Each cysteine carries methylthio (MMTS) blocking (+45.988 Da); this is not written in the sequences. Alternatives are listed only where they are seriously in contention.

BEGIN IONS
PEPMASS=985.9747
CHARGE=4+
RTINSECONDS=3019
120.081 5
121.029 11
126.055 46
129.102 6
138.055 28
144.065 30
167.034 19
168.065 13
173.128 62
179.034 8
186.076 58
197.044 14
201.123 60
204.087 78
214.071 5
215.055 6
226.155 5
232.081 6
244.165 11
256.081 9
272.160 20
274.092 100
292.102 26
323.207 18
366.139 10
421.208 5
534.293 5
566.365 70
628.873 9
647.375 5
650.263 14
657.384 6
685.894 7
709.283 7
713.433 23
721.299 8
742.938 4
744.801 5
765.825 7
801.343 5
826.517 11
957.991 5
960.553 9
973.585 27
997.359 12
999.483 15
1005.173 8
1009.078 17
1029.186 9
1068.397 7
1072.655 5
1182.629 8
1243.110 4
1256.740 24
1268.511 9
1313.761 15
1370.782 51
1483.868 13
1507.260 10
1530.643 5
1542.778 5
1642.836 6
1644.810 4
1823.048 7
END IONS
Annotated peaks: y2 244.165; y5 566.365; y6 713.433; y7 826.517; y8 973.585; y9 1072.655; y11 1256.740; y11++ 628.873; y12 1313.761; y12++ 657.384; y13 1370.782; y13++ 685.894; y14 1483.868; y17 1823.048; y18++ 960.553; y19++ 1009.078; y22++ 1182.629; y28++ 1507.260; y28+++ 1005.173; y29++ 1542.778; b2 201.123; b3 272.160; b12 1268.511; y1-H2O 129.102; y2-H2O 226.155; a2 173.128; HexNAc fragment oxonium 138.055; HexNAc fragment oxonium 144.065; HexNAc-2H2O oxonium 168.065; HexNAc-H2O oxonium 186.076; HexNAc oxonium 204.087; NeuAc-H2O oxonium 274.092; NeuAc oxonium 292.102; HexHexNAc oxonium 366.139; Y0++ 1642.836; int. PPK 323.207; int. PPPE 421.208; int. PPPEL 534.293; int. PPPELL 647.375; int. PSTCSK 650.263; imm(F) 120.081
Likeliest peptide: TVAPSTCSKPTCPPPELLGGPSVFIFPPKPK plus O-linked sugar of composition HexNAc1Hex1NeuAc1 (+656.228 Da), site not determined 90%

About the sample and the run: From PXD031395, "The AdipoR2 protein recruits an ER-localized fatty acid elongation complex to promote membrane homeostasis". The study's record names Caenorhabditis elegans and Homo sapiens. Conditions of this sample: strain: HEK293; material: cells; extract: anti-HA immunoprecipitate; method: Q Exactive HF, HCD. Digestion enzyme: trypsin. Precursor fragmentation: HCD.